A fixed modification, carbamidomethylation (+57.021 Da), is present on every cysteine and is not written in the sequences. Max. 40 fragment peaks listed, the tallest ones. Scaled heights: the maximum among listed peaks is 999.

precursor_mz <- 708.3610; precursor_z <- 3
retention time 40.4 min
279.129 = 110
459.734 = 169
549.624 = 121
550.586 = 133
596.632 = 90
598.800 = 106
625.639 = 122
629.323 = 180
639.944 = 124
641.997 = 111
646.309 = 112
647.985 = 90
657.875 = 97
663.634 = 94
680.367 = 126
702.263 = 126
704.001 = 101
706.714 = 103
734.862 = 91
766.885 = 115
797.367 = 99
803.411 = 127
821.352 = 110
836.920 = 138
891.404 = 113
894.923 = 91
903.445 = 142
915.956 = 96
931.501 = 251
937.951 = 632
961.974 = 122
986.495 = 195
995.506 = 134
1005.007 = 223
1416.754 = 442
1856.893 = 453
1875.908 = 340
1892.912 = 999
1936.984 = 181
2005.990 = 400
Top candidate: SVESVKGLMEACKAIDSSLV (confidence 0.90)
Chemical formula: C89H155N23O32S2
Calculated monoisotopic mass: 2122.0650 Da
Precursor mass error: -1.8 ppm
Explained intensity: 41%
Bond coverage: 6 of 19
Species: Caulobacter vibrioides
Precursor neutral mass: 2122.061 Da
Identified fragments:
b12²⁺: 646.309
b17-NH3²⁺: 894.923
b17²⁺: 903.445
b9: 931.501
b18-H2O²⁺: 937.951
b18-NH3: 1875.908
b18: 1892.912
y18: 1936.984
b19: 2005.990

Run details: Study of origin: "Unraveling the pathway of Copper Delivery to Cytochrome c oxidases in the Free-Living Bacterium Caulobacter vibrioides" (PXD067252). Sample organism: Caulobacter vibrioides NA1000. Recorded for this sample: strain: NA1000; material: whole cells. Digestion: trypsin. Note that the instrument was timsTOF Pro.